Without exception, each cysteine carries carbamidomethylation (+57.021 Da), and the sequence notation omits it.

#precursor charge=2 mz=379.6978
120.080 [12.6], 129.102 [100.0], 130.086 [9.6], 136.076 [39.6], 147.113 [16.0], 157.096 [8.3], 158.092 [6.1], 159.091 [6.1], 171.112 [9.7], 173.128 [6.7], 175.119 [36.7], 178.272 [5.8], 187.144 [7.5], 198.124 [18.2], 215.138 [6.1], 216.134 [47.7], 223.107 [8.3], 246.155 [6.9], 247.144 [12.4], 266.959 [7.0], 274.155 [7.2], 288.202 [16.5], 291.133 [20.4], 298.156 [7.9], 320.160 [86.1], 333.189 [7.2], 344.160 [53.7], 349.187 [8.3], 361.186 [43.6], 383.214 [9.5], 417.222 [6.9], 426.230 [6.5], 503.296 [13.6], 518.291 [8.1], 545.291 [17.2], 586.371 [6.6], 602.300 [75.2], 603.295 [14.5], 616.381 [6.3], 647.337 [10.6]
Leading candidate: [Carbamyl]-IGGAQNR
Probability: 0.80
Also possible: -
Fragment matches: 175.119 [y1 +R], 417.222 [y3 +QN], 602.300 [y6 +GGA], 157.096 [b1 +[Carbamyl]-I], 158.092 [y1-NH3], 129.102 [a1]

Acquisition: The biological material was derived from Mus musculus. The sample: material: brain; time: adult; extract: 80S ribosome (monosome) proteins. For digestion, trypsin was used. For these measurements the instrument was Orbitrap Fusion Lumos and fragmentation was done by HCD.